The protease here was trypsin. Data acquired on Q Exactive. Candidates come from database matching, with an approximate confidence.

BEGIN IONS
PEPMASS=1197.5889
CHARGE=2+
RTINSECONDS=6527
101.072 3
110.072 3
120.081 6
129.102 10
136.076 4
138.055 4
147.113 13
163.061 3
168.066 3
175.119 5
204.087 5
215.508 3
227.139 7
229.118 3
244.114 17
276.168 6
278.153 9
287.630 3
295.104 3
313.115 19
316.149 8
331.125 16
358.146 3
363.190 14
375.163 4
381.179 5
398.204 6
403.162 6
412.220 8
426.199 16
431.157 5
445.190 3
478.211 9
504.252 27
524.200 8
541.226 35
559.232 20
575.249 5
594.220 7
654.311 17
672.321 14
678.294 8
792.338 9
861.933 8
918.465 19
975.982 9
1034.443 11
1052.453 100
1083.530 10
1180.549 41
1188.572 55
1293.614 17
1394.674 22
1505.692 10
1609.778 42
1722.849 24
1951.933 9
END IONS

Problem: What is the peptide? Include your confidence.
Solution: ENSIDILSQTIKPYNAEDSEK 99%

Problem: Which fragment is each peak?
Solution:
* 1052.453 = y9
* 1188.572 = parent-H2O^2
* 1609.778 = y14
* 1180.549 = y10
* 541.226 = b5-H2O
* 1722.849 = y15
* 1394.674 = y12
* 559.232 = b5
* 313.115 = b3-H2O
* 918.465 = y16^2
* 654.311 = b6-H2O
* 1293.614 = y11
* 331.125 = b3
* 426.199 = b4-H2O
* 672.321 = b6
* 363.190 = y3
* 147.113 = y1
* 1034.443 = y9-H2O
* 129.102 = y1-H2O
* 1083.530 = b10-H2O
* 1505.692 = y13-NH3
* 975.982 = y17^2
* 478.211 = y4
* 792.338 = y7
* 678.294 = y6
* 861.933 = y15^2
* 316.149 = SID internal
* 575.249 = PYNAE internal
* 375.163 = PYN internal
* 136.076 = imm(Y)
* 229.118 = ID internal
* 101.072 = imm(Q)

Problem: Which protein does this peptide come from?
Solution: CXXC motif containing zinc binding protein (CZIB, R4GKJ0), residues 73 to 93.